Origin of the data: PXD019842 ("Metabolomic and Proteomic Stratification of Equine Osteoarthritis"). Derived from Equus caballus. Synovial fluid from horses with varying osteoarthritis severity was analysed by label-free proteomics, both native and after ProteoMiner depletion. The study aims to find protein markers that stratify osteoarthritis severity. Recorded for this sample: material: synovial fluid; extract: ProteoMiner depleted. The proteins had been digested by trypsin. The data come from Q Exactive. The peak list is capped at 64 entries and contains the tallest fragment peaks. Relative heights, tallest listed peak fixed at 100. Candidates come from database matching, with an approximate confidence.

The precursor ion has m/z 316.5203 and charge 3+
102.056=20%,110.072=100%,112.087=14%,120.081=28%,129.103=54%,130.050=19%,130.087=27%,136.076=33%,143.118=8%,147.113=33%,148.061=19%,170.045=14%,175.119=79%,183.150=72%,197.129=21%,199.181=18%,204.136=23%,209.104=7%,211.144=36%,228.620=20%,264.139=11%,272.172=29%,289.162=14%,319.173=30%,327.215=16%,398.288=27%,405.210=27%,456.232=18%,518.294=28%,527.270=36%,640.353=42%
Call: PPIIAHGSR (almost certain, 98%)
Monoisotopic mass: 946.5348 Da; Mass error: +4.4 ppm; Matched intensity: 38%; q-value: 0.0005; Protein's organism: Equus caballus; Neutral mass: 946.539 Da; Cleavage: one end was not made by the enzyme
Identified fragments: imm. H (110.07), y1 (175.12), y6 (640.35), y5 (527.27), y3 (319.17), y4^2+ (228.62), y4 (456.23), imm. R-17 (112.09), y5^2+ (264.14)